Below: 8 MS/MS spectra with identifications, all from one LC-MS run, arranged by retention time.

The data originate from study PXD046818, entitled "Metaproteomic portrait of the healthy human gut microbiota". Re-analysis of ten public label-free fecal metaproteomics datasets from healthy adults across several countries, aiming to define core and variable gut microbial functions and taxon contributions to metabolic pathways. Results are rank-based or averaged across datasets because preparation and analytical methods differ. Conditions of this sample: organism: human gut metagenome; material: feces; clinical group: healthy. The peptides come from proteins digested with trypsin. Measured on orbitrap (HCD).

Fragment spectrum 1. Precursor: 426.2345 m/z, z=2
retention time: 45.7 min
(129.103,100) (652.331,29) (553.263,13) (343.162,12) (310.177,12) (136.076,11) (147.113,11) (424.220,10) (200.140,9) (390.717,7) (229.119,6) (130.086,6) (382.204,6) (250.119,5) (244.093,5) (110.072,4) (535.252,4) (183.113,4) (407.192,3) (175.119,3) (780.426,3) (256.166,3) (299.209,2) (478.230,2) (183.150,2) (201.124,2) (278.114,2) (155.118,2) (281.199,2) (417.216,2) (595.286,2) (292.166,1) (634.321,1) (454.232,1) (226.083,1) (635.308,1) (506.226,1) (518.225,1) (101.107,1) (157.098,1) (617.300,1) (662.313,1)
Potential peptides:
* AKVENYK: secure
Mods: none
Bonds covered: 6 of 6
Peak annotations:
101.11  imm. K
129.10  y1-H2O
130.09  y1-NH3
136.08  imm. Y
147.11  y1
183.11  b2-NH3
200.14  b2
201.12  internal VE-CO
226.08  internal EN-H2O
229.12  internal VE
244.09  internal EN
250.12  internal NY-CO
278.11  internal NY
281.20  b3-H2O
292.17  y2-H2O
299.21  b3
310.18  y2
343.16  internal VEN
382.20  y6-NH3++
390.72  y6++
407.19  y3-NH3
424.22  y3
506.23  internal VENY
535.25  y4-H2O
553.26  y4
634.32  y5-H2O
635.31  y5-NH3
652.33  y5
780.43  y6

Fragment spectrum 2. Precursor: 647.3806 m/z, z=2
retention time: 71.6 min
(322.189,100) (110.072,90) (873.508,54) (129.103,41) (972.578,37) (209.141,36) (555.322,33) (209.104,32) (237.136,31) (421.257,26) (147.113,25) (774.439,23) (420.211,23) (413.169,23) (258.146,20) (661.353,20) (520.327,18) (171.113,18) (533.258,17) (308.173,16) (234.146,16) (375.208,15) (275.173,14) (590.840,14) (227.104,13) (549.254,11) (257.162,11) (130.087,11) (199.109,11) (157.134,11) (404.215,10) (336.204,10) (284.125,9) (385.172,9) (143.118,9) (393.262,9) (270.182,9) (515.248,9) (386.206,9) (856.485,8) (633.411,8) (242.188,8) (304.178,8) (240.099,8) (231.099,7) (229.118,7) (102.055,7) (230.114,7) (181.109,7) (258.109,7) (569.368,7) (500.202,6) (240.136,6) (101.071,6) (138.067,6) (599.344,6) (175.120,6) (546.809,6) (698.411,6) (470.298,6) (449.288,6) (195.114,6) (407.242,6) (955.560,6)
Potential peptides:
* IAHVVLKEEQK: secure
Mods: none
Bonds covered: 10 of 10
Peak annotations:
101.07  imm. Q
102.06  imm. E
110.07  imm. H
129.10  y1-H2O
130.09  y1-NH3
147.11  y1
157.13  a2
181.11  internal AH-CO
209.10  internal AH
209.14  internal HV-CO
230.11  internal EQ-CO
237.14  internal HV
240.10  internal EQ-H2O
242.19  internal LK
257.16  y2-H2O
258.11  internal EQ
258.15  y2-NH3
275.17  y2
304.18  b3-H2O
308.17  internal AHV
322.19  b3
336.20  internal HVV
386.21  y3-H2O
393.26  a4
404.22  y3
407.24  internal AHVV
421.26  b4
449.29  internal HVVL
470.30  internal VLKE
515.25  y4-H2O
520.33  b5
533.26  y4
546.81  y9-NH3++
555.32  y9++
590.84  y10++
633.41  b6
661.35  y5
774.44  y6
856.49  y7-NH3
873.51  y7
972.58  y8

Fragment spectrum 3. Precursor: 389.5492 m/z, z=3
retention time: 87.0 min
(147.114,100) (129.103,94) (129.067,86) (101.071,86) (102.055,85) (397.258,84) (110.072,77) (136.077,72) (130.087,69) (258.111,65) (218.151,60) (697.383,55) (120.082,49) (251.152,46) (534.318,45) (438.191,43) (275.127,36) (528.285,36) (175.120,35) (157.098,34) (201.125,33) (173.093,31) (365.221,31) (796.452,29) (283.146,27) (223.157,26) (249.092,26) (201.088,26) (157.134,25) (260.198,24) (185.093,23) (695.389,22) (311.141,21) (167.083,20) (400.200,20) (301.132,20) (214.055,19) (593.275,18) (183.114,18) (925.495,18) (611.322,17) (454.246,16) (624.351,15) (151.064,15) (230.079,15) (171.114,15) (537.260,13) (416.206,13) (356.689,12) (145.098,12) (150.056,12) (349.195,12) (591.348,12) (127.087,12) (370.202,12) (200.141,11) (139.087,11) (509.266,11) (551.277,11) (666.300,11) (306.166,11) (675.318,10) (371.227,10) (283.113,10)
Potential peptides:
* IGAEVYHHLK: secure
Mods: none
Bonds covered: 8 of 9
Peak annotations:
102.06  imm. E
110.07  imm. H
129.10  y1-H2O
130.09  y1-NH3
136.08  imm. Y
147.11  y1
171.11  b2
258.11  internal GAE
260.20  y2
349.20  y5++
397.26  y3
400.20  internal VYH
438.19  internal YHH
454.25  y7-H2O++
534.32  y4
537.26  internal VYHH
551.28  internal YHHL
697.38  y5
796.45  y6
925.50  y7

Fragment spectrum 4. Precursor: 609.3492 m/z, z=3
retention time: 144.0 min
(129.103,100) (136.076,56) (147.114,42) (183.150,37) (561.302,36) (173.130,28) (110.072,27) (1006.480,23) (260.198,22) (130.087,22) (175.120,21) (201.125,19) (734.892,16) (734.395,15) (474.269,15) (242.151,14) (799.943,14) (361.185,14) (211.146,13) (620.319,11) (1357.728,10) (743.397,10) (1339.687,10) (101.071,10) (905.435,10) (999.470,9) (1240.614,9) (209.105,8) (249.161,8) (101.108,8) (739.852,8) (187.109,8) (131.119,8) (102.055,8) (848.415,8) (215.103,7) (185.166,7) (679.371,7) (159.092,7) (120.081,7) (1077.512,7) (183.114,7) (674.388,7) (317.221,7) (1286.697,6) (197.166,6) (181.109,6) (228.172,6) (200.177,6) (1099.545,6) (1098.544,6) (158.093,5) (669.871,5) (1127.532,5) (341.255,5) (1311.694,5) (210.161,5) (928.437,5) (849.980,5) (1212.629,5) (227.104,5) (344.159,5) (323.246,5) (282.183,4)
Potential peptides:
* KVLQAGSSRPWQEVLK: secure
Mods: none
Bonds covered: 8 of 15
Peak annotations:
101.07  imm. Q
101.11  a1
102.06  imm. E
129.10  y1-H2O
130.09  y1-NH3
147.11  y1
159.09  imm. W
200.18  a2
210.16  b2-H2O
211.15  b2-NH3
228.17  b2
260.20  y2
323.25  b3-H2O
341.26  b3
344.16  internal QAGS
669.87  b12++
679.37  y12++
734.40  b13++
734.89  y13-NH3++
743.40  y13++
799.94  y14++
1286.70  y11
1357.73  y12
Probably co-isolated: VTVEGHADERGTPEYNISLGER (4+), giving y1 175.12, b2 201.13, y3 361.19, y4 474.27, y5 561.30, y6 674.39

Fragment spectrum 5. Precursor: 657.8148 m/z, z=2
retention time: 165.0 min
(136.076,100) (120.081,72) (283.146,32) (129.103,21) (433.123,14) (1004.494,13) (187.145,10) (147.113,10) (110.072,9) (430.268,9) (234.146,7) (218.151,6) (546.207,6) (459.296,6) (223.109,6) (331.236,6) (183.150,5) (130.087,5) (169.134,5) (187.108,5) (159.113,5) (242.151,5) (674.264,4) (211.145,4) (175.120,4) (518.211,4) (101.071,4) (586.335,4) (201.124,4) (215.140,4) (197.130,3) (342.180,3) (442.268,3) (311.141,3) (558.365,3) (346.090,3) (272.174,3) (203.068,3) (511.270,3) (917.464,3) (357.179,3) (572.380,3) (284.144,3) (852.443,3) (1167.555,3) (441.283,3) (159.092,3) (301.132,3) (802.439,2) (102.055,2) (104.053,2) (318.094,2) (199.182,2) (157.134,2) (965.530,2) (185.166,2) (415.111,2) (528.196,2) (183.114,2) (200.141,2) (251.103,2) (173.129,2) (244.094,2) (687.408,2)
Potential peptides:
* FYSDDDIQLAK: secure
Mods: none
Bonds covered: 10 of 10
Peak annotations:
101.07  imm. Q
120.08  imm. F
129.10  y1-H2O
130.09  y1-NH3
136.08  imm. Y
147.11  y1
200.14  y2-H2O
201.12  y2-NH3
203.07  internal SD
218.15  y2
223.11  internal YS-CO
242.15  internal IQ
251.10  internal YS
283.15  a2
311.14  b2
318.09  internal SDD
331.24  y3
346.09  internal DDD
357.18  internal DIQ
433.12  internal SDDD
441.28  y4-H2O
442.27  y4-NH3
459.30  y4
572.38  y5
687.41  y6
802.44  y7
917.46  y8
1004.49  y9
1167.56  y10

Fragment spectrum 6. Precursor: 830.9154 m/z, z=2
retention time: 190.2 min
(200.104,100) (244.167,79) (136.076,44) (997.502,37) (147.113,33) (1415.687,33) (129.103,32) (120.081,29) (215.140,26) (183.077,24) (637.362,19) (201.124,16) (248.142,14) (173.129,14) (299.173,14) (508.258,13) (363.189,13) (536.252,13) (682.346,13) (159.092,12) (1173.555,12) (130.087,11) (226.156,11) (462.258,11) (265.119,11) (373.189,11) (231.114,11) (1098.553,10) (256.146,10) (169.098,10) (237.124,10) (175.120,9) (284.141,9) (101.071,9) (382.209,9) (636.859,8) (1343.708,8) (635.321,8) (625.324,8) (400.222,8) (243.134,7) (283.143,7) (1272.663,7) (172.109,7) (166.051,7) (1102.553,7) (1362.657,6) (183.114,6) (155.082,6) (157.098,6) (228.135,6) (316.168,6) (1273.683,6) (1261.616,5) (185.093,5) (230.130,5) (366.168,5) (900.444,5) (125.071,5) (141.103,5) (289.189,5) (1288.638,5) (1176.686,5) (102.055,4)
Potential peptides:
* QFPWNSNADAIQAAK: probable
Mods: none
Bonds covered: 4 of 14
Peak annotations:
101.07  a1
120.08  imm. F
129.10  y1-H2O
130.09  y1-NH3
147.11  y1
159.09  imm. W
201.12  y2-NH3
248.14  a2
289.19  y3
373.19  b3
400.22  y4-NH3
1102.55  y11
1288.64  y12

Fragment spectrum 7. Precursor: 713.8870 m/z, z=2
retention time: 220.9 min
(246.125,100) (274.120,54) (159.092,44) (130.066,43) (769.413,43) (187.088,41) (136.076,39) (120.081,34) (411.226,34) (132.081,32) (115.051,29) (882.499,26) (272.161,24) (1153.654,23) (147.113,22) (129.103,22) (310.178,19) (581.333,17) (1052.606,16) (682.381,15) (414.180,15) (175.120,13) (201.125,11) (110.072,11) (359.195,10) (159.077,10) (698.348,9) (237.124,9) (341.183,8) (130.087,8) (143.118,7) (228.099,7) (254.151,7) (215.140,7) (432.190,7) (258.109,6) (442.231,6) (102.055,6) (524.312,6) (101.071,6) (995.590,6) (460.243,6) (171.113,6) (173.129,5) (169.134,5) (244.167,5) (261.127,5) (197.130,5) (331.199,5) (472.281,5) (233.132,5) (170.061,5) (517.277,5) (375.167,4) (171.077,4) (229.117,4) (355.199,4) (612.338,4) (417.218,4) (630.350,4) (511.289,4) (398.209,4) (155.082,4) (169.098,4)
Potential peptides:
* SWTGLISTGITYK: secure
Mods: none
Bonds covered: 11 of 12
Peak annotations:
129.10  y1-H2O
130.09  y1-NH3
136.08  imm. Y
143.12  internal GL-CO
147.11  y1
159.08  internal TG
159.09  imm. W
171.11  internal GL
173.13  internal IS-CO
197.13  internal IT-H2O
201.13  internal IS
215.14  internal IT
246.13  a2
254.15  internal TGL-H2O
272.16  internal TGL
274.12  b2
310.18  y2
359.20  internal ISTG
375.17  b3
411.23  y3
414.18  b4-H2O
432.19  b4
524.31  y4
581.33  y5
682.38  y6
769.41  y7
882.50  y8
995.59  y9
1052.61  y10
1153.65  y11

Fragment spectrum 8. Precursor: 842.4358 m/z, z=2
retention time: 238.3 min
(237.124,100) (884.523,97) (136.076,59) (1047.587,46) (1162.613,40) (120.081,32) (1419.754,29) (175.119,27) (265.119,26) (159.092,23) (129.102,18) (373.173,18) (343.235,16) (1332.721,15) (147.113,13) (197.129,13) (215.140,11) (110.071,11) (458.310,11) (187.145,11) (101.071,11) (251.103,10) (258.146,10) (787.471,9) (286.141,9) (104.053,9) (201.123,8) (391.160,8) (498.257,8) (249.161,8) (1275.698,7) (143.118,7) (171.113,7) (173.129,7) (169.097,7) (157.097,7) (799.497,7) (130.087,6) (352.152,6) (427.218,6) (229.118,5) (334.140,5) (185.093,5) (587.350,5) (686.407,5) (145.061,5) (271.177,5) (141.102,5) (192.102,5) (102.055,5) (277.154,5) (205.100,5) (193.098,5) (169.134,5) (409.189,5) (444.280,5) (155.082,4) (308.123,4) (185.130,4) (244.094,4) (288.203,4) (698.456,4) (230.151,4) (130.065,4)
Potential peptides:
* TYSGLDYPSLEAVIR: secure
Mods: none
Bonds covered: 11 of 14
Peak annotations:
102.06  imm. E
136.08  imm. Y
143.12  internal GL-CO
145.06  internal SG
157.10  internal PS-CO
171.11  internal GL
173.13  internal SL-CO
175.12  y1
185.09  internal PS
201.12  internal SL
229.12  internal LD
237.12  a2
251.10  internal YS
258.15  internal SGL
265.12  b2
271.18  y2-NH3
286.14  internal GLD
288.20  y2
308.12  internal YSG
334.14  b3-H2O
352.15  b3
373.17  internal SGLD
391.16  b4-H2O
427.22  internal PSLE
458.31  y4
498.26  internal PSLEA
587.35  y5
787.47  y7
884.52  y8
1047.59  y9
1162.61  y10
1275.70  y11
1332.72  y12
1419.75  y13